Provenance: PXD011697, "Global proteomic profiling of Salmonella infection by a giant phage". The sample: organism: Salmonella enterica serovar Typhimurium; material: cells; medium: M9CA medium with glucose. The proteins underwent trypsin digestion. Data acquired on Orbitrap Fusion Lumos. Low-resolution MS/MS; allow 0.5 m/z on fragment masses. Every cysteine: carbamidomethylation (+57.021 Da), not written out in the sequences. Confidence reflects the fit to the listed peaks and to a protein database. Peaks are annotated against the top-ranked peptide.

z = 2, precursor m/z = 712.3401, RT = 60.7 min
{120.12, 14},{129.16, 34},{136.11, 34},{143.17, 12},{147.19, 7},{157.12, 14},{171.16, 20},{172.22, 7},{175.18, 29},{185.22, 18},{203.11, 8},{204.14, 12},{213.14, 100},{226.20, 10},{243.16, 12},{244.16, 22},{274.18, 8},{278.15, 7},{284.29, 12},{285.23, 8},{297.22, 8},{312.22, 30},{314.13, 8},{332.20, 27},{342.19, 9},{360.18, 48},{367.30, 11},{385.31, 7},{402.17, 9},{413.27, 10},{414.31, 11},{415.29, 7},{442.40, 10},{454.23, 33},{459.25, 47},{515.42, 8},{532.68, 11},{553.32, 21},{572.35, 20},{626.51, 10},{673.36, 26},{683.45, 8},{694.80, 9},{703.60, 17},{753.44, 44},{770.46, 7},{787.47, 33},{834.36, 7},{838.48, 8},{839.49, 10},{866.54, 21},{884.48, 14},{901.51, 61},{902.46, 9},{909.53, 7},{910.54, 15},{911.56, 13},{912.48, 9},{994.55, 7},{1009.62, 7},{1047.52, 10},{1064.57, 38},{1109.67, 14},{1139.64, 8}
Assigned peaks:
ion	m/z
y1	175.18
y2	312.22
y3	459.25
y4	572.35
y5	673.36
y6	787.47
y7	901.51
y8	1064.57
b2	213.14
b3	360.18
y1-H2O	157.12
y6-NH3	770.46
y6-H2O 2+	385.31
y7-NH3	884.48
y8-NH3	1047.52
b3-H2O	342.19
b7-H2O	834.36
a2	185.22
a3	332.20
p-H2O 2+	703.60
immonium F	120.12
immonium Y	136.11
y7 isotope	902.46
Proposed peptides: {"(+26.02)-EGFYNNTIFHR": 0.85}
Mass error: -1.7 ppm; Intensity explained: 55%; Bond coverage: 9 of 10; Precursor neutral mass: 1422.666 Da; Order not shown by the fragments: E1-G2